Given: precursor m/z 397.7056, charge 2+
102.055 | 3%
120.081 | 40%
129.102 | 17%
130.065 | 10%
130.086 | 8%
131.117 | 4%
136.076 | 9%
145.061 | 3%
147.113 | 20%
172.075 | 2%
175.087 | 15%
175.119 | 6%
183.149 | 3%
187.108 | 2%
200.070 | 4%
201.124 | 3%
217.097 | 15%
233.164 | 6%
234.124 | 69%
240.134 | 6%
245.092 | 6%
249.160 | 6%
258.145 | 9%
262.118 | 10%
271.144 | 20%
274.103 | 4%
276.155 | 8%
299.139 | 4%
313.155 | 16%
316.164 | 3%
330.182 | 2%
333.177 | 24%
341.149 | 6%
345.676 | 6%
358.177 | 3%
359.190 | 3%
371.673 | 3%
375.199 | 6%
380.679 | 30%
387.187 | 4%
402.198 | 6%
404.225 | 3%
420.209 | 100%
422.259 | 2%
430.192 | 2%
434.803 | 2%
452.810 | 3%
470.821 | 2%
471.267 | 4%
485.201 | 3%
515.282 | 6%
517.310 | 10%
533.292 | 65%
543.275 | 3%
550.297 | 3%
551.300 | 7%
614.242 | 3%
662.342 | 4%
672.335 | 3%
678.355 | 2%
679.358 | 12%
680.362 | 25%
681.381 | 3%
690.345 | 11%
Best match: NFLSGEK, probability 99%
Mods: none; Monoisotopic mass: 793.3970 Da; Mass error: -0.5 ppm; Bond coverage: 6 of 6; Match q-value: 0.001; Observed mass: 793.397 Da; Termini: one end was not made by the enzyme; Residues the ladder does not order: none
Peak annotations: 102.055 [E immonium], 120.081 [F immonium], 129.102 [y1-H2O], 130.086 [y1-NH3], 145.061 [SG internal], 147.113 [y1], 201.124 [LS internal], 234.124 [a2], 245.092 [b2-NH3], 258.145 [y2-H2O], 262.118 [b2], 274.103 [SGE internal], 276.155 [y2], 333.177 [y3], 358.177 [b3-NH3], 375.199 [b3], 387.187 [LSGE internal], 402.198 [y4-H2O], 420.209 [y4], 515.282 [y5-H2O], 533.292 [y5], 680.362 [y6]

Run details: Material from Homo sapiens was analysed. Recorded for this sample: strain: HEK293T; material: cells, anti-FLAG immunoprecipitate (DVL3 gel band); genotype: FLAG-DVL3 overexpression; treatment: RIPK4 co-expression; extract: unenriched digest. Protease for the digest: trypsin. Instrument and fragmentation method: LTQ Orbitrap Elite, HCD.